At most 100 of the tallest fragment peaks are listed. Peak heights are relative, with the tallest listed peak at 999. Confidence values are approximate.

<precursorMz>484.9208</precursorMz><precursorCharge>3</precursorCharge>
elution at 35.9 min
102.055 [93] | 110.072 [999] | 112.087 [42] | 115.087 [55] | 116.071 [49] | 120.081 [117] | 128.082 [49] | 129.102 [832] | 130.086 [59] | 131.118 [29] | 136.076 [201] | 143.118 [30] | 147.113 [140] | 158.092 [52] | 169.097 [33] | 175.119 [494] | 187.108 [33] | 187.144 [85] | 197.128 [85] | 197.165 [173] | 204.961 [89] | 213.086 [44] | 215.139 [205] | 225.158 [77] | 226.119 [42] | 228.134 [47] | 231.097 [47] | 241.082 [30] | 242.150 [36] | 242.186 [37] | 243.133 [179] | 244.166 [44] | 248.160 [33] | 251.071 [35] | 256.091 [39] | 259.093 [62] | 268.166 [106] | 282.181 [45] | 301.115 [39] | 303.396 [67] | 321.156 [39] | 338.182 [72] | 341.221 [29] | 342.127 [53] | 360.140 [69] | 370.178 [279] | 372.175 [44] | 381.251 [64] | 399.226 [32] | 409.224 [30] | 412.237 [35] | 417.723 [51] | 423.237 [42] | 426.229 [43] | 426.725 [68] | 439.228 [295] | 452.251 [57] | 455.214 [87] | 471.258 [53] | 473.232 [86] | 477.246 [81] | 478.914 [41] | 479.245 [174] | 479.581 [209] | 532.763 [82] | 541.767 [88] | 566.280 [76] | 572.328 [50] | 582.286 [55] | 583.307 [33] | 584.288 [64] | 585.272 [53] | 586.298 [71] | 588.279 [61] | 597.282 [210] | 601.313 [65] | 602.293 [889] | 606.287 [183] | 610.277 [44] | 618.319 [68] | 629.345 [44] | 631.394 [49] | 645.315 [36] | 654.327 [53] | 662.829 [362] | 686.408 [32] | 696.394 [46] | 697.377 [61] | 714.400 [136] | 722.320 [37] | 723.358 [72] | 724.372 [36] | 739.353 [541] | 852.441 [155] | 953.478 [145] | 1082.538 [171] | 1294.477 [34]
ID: none found

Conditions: The proteins had been digested by trypsin. Mass spectrometer: Orbitrap Fusion. Fragmentation method: HCD.